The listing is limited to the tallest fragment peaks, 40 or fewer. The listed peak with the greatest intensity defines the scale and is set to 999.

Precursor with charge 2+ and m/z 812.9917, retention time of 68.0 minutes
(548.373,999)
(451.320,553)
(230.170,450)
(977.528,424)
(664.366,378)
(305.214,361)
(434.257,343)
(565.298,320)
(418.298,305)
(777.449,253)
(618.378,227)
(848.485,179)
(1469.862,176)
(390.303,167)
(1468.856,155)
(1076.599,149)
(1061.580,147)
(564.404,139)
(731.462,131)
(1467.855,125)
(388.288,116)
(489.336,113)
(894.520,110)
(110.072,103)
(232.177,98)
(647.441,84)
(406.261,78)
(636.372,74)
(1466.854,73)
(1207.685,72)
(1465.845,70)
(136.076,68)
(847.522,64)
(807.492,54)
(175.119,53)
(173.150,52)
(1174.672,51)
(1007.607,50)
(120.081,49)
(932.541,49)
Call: (+304.21)-IAELSNEIK(+304.21) - confident, 99%
Elemental formula: C60[13C]14H127N13[15N]4O22 | Explained intensity: 34% | Bond coverage: 8 of 8 | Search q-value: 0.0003 | Neutral mass: 1623.969 Da
Labelled peaks:
whole tag 305.214
a1 390.303
b1 418.298
y1 451.320
b2 489.336
y2 564.404
b3 618.378
b4 731.462
y4 807.492
y5 894.520
b6 932.541
y6 1007.607
b7 1061.580
b8 1174.672
y8 1207.685

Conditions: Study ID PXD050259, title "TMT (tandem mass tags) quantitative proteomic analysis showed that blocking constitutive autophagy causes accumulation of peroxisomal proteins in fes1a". Organism(s): Arabidopsis thaliana. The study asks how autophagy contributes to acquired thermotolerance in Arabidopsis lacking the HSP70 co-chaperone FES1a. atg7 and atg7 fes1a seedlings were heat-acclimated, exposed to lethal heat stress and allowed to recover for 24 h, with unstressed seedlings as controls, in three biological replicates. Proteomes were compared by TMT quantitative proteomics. Conditions of this sample: material: seedlings; medium: MS solid medium. Proteolysis: trypsin. Acquired on Q Exactive HF with HCD.